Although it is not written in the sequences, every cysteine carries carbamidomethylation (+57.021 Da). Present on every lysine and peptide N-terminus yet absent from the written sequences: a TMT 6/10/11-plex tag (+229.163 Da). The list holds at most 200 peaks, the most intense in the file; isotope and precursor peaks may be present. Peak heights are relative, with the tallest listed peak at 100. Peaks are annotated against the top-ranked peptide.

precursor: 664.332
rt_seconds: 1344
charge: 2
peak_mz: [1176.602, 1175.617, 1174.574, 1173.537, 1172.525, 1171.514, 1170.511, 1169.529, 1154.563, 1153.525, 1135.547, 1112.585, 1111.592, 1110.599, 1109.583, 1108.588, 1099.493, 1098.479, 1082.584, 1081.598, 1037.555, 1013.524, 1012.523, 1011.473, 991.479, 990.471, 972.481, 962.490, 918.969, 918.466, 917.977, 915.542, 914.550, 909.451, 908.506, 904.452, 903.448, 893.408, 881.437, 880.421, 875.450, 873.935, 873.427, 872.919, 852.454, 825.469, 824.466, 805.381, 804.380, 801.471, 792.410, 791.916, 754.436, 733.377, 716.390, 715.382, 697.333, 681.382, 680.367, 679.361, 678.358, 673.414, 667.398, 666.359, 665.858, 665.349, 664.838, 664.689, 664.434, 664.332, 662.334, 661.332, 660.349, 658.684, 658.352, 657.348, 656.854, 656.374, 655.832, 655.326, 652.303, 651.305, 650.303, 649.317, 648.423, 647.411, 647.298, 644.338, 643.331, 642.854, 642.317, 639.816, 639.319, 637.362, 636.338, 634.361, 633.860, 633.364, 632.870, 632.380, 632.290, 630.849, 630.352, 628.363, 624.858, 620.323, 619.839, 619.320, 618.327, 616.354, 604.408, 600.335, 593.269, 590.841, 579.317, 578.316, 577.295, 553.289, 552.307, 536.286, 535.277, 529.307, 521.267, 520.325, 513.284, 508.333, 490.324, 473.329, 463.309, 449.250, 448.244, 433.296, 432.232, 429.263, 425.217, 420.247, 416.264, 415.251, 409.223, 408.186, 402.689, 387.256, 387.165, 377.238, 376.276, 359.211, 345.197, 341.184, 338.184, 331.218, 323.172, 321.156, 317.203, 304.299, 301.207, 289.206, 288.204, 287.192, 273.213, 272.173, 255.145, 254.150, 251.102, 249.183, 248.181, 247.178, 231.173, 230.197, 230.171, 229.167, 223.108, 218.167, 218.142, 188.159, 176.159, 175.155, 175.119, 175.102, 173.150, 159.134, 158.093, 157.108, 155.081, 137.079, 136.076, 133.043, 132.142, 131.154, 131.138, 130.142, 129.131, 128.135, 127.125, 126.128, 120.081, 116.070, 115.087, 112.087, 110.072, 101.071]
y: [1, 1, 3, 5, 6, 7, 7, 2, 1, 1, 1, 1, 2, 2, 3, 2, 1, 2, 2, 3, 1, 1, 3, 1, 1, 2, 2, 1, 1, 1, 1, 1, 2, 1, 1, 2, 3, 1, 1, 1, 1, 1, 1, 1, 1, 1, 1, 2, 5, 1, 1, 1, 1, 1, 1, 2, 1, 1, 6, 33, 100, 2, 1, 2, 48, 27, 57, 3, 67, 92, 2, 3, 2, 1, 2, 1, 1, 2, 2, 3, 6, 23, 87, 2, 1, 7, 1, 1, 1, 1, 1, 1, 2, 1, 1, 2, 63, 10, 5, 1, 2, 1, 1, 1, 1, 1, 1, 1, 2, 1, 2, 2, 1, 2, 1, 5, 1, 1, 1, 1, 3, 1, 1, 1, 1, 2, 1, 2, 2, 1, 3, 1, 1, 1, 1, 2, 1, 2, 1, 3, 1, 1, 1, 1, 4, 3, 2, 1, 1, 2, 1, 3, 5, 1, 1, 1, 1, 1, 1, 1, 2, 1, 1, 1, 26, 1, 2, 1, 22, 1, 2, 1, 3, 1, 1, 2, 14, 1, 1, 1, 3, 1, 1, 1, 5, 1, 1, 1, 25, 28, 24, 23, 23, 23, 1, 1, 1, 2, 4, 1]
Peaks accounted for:
imm. R-NH3: 112.087
reporter ion: 126.128
reporter ion: 127.125
reporter ion: 128.135
reporter ion: 129.131
reporter ion: 130.142
reporter ion: 131.138
reporter ion M+1: 132.142
imm. Y: 136.076
imm. Y M+1: 137.079
internal-PG: 155.081
y1-H2O: 157.108
y1-NH3: 158.093
y1: 175.119
internal-SY-CO: 223.108
intact tag: 230.171
intact tag M+1: 231.173
internal-SY: 251.102
internal-PGV: 254.150
a1: 289.206
b1: 317.203
y2-NH3: 321.156
y2: 338.184
internal-PGVS: 341.184
y3-NH3: 408.186
a2: 420.247
y3: 425.217
b2: 448.244
b2 M+1: 449.250
b3: 535.277
b4-H2O: 632.290
b4: 650.303
b4 M+1: 651.305
b4 M+2: 652.303
parent-H2O^2: 655.326
parent-H2O^2 M+1: 655.832
y6-H2O: 660.349
y6-NH3: 661.332
y6-NH3 M+1: 662.334
parent^2: 664.332
parent^2 M+1: 664.838
y6: 678.358
y6 M+1: 679.361
y6 M+2: 680.367
b6: 804.380
b6 M+1: 805.381
a7: 875.450
y8: 880.421
b7: 903.448
b7 M+1: 904.452
a8: 962.490
b8: 990.471
b8 M+1: 991.479
Best match: SMSDPGVSYR [99%]
PTMs: only the fixed ones | Matched intensity: 60% | Backbone bonds with an ion: 8 of 9 | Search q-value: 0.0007 | Neutral mass: 1326.649 Da | Cleavage: one end was not made by the enzyme

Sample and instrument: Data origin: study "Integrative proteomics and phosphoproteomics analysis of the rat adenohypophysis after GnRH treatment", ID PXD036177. Species sampled: Rattus norvegicus. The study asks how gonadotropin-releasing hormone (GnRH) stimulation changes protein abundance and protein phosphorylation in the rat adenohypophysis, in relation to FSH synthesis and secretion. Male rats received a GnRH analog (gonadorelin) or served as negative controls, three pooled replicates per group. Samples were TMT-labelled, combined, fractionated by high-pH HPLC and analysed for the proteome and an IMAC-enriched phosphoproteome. Conditions of this sample: material: adenohypophysis; multiplexed conditions: negative control and GnRH (gonadorelin) treated. Proteins were proteolysed with trypsin. Mass spectrometer Q Exactive HF, fragmentation HCD.